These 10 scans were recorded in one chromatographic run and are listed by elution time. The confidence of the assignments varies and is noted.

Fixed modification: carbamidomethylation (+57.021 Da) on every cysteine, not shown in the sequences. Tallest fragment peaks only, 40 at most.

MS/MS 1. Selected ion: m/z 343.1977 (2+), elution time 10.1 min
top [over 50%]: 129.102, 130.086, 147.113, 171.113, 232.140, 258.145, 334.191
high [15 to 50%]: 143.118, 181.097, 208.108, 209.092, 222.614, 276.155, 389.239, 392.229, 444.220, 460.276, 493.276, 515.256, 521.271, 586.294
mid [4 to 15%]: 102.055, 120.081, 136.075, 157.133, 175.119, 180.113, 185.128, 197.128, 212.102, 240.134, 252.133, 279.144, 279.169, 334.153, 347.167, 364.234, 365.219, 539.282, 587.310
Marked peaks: 147.113 y1 | 276.155 y2 | 460.276 y4 | 279.169 y5 2+ | 539.282 b6 | 129.102 y1-H2O | 130.086 y1-NH3 | 258.145 y2-H2O | 208.108 b3-H2O | 392.229 b5-H2O | 521.271 b6-H2O | 334.191 precursor-H2O 2+ | 157.133 LA-CO internal | 185.128 LA internal | 102.055 Imm-E
ID: GAPLAEK
Confidence: 0.55

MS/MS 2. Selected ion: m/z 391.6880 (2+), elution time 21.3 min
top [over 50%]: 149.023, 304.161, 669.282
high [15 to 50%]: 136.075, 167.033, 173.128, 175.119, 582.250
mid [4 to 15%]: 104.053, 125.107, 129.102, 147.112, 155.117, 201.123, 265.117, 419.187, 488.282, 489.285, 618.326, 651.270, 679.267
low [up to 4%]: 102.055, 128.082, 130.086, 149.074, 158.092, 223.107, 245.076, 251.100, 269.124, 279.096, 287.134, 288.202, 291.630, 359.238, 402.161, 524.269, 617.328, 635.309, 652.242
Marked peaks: 147.112 y1 | 287.134 b3 | 402.161 b4 | 129.102 y1-H2O | 130.086 y1-NH3 | 201.123 y2-NH3 | 269.124 b3-H2O | 136.075 Imm-Y
ID: TGQDYAK
Confidence: 0.40

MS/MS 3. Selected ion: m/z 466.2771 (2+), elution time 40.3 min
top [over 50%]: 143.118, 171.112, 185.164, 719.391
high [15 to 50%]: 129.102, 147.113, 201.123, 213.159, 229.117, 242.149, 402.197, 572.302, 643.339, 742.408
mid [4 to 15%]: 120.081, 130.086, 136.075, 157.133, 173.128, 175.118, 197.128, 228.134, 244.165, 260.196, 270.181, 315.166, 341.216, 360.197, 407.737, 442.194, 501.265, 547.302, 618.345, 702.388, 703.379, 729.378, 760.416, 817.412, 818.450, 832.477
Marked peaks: 147.113 y1 | 260.196 y2 | 547.302 y5 | 618.345 y6 | 719.391 y7 | 360.197 y7 2+ | 832.477 y8 | 213.159 b2 | 129.102 y1-H2O | 130.086 y1-NH3 | 407.737 y8-H2O 2+ | 185.164 a2
ID: VLTASEALK
Confidence: 0.95
Molecular formula: C41H74N10O14
Monoisotopic mass: 930.5386 Da
Share of listed intensity explained: 36%

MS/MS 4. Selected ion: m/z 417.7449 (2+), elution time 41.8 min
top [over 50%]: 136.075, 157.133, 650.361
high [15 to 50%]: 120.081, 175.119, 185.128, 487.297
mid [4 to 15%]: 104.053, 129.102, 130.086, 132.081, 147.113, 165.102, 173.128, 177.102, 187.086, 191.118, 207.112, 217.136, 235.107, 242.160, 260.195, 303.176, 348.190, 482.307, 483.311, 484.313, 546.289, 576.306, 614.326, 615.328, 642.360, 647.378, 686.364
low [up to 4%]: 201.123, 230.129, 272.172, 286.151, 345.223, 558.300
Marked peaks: 175.119 y1 | 303.176 y2 | 487.297 y4 | 650.361 y5 | 185.128 b2 | 348.190 b3 | 286.151 y2-NH3 | 642.360 b6-H2O | 157.133 a2 | 207.112 YA-CO internal | 235.107 YA internal | 136.075 Imm-Y
ID: AIYALQR
Confidence: 0.45

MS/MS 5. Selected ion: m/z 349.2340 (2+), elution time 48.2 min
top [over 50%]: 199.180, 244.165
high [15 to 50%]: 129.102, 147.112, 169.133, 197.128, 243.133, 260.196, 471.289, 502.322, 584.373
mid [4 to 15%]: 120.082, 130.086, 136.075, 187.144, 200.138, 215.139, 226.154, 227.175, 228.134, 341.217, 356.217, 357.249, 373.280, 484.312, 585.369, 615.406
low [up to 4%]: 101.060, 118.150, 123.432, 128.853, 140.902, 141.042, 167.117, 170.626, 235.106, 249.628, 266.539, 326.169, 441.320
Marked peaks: -
ID: no reliable match

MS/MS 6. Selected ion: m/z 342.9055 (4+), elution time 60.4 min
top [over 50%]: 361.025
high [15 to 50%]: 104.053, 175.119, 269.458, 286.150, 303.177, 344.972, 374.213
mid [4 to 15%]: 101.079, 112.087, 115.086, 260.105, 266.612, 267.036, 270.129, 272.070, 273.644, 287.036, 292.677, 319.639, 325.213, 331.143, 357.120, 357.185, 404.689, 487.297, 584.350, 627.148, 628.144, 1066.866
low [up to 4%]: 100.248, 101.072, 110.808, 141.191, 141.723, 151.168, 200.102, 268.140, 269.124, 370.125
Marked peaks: -
ID: unknown

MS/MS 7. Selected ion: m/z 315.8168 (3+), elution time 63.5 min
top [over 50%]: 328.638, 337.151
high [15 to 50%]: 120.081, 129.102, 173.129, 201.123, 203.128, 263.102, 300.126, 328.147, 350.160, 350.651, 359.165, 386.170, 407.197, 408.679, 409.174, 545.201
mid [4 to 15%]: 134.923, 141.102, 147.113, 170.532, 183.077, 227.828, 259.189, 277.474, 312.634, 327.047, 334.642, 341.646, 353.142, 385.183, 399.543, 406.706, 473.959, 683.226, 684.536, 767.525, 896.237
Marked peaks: -
ID: no reliable match

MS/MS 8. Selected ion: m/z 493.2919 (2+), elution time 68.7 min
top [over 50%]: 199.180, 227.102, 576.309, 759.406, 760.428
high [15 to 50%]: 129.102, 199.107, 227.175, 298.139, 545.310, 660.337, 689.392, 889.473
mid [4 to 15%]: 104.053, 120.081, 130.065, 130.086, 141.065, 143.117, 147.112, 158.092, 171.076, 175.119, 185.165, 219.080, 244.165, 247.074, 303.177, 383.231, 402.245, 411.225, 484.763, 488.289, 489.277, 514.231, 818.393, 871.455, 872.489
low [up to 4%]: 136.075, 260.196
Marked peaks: 147.112 y1 | 260.196 y2 | 488.289 y4 | 545.310 y5 | 660.337 y6 | 759.406 y7 | 872.489 y8 | 227.175 b2 | 129.102 y1-H2O | 130.086 y1-NH3 | 199.180 a2 | 104.053 Imm-M
ID: ILVDGPMLK
Confidence: 0.99
Molecular formula: C45H80N10O12S
Monoisotopic mass: 984.5678 Da
Share of listed intensity explained: 34%

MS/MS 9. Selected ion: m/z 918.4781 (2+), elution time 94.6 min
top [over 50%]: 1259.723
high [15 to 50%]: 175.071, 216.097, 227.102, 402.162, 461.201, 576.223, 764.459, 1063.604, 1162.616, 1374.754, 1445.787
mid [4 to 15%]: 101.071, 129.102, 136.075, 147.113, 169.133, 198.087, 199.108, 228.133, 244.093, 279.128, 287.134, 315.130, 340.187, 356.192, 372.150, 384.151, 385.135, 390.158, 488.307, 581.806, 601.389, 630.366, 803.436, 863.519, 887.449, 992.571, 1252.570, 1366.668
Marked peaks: -
ID: no confident match

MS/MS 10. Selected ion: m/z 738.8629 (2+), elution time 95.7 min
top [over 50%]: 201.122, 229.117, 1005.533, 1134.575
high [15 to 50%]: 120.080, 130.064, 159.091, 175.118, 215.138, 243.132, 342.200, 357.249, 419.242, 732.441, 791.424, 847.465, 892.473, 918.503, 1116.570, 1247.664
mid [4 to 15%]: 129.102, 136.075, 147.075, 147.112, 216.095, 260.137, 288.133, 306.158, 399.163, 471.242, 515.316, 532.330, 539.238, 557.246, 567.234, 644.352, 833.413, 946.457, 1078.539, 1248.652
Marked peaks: 147.112 y1 | 357.249 y3 | 515.316 y5 | 644.352 y6 | 791.424 y7 | 892.473 y8 | 399.163 b3 | 129.102 y1-H2O | 567.234 b4-H2O | 120.080 Imm-F | 159.091 Imm-W
ID: [-17.0265]-QWTWTFEGTPIK
Confidence: 0.99
Molecular formula: C72H97N15O19
Monoisotopic mass: 1475.7085 Da
Share of listed intensity explained: 21%

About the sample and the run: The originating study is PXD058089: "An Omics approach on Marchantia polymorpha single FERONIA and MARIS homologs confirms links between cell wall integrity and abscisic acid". Taxonomy: Marchantia polymorpha. Recorded for this sample: run type: fraction series; material: thallus with rhizoids; pooled conditions: Tak-1, Tak-2, Mpfer-1, Mpmri-1; extract: strong cation exchange fractionation; fraction: SCX fraction 5. The peptides result from digestion with trypsin. Instrument and fragmentation method: Q Exactive Plus, HCD.